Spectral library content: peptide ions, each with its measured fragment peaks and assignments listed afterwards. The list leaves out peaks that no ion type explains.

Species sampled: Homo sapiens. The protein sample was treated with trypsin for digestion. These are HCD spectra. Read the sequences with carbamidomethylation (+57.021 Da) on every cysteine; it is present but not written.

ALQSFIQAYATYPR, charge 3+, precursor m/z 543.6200
136.076/100 (immonium Y);
120.081/62 (immonium F);
607.322/61 (y5+);
536.285/48 (y4+);
157.134/39 (a2+);
770.382/37 (y6+);
841.424/34 (y7+);
272.173/34 (y2+);
175.119/29 (y1+);
255.146/28 (y2-NH3+);
435.235/24 (y3+);
207.114/10 (int. SF-CO);
529.277/10 (b5-H2O+);
235.109/9 (int. SF)
Probability correct: 99%

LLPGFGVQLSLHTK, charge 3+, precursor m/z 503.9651
199.180/100 (a2+);
642.359/78 (y12++);
585.335/52 (b6+);
698.419/40 (y6+);
458.240/38 (int. PGFGV);
359.171/33 (int. PGFG);
227.175/28 (b2+);
155.081/28 (int. PG);
826.477/23 (y7+);
385.220/21 (y3+);
982.566/20 (y9+);
809.452/20 (y7-NH3+);
248.160/19 (y2+);
633.354/19 (y12-H2O++);
428.574/17 (y12+++);
302.150/15 (int. PGF);
1186.658/14 (y11+);
498.304/10 (y4+);
120.081/10 (immonium F);
110.072/9 (immonium H);
565.320/9 (y10++);
593.830/8 (y11++);
367.210/8 (y3-H2O+);
405.231/8 (y7-NH3++);
808.467/8 (y7-H2O+);
129.102/7 (y1-H2O+);
567.326/7 (b6-H2O+);
925.552/7 (b9+);
680.404/7 (y6-H2O+)
Probability correct: 99%

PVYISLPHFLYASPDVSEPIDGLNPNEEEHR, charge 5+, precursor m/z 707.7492
760.359/100 (y13++);
910.401/67 (y7+);
507.243/35 (y13+++);
213.087/32 (int. PD);
169.133/28 (a2+);
1024.444/28 (y8+);
360.191/25 (b3+);
197.128/24 (b2+);
183.149/23 (int. LP-CO);
850.937/23 (b15++);
655.292/22 (y11++);
326.171/16 (int. PID);
455.704/15 (y7++);
744.897/15 (b13++);
610.320/14 (int. PIDGLN);
735.892/13 (b13-H2O++);
1309.577/13 (y11+);
597.778/12 (y10++);
701.385/11 (b12++);
1194.549/11 (y10+);
300.119/10 (int. SPD);
584.332/10 (b10++);
383.192/9 (int. PIDG);
868.396/9 (y15++);
751.849/9 (y13-NH3++);
665.864/9 (b11++);
473.275/9 (b4+);
1488.788/8 (b13+);
211.144/8 (int. LP);
1167.660/8 (b10+);
570.262/8 (y4+);
217.082/8 (int. SE);
496.280/8 (int. PIDGL);
711.832/7 (y12++)
Probability correct: 99%

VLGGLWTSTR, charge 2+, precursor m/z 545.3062
877.453/100 (y8+);
185.165/53 (a2+);
213.160/31 (b2+);
650.326/30 (y5+);
464.245/11 (y4+);
990.536/10 (y9+);
495.772/7 (y9++);
820.433/7 (y7+);
327.202/7 (b4+);
412.292/6 (a5+);
363.200/5 (y3+);
440.288/4 (b5+);
270.181/3 (b3+);
341.218/3 (int. LGGL);
228.134/3 (int. LGG)
Probability correct: 99%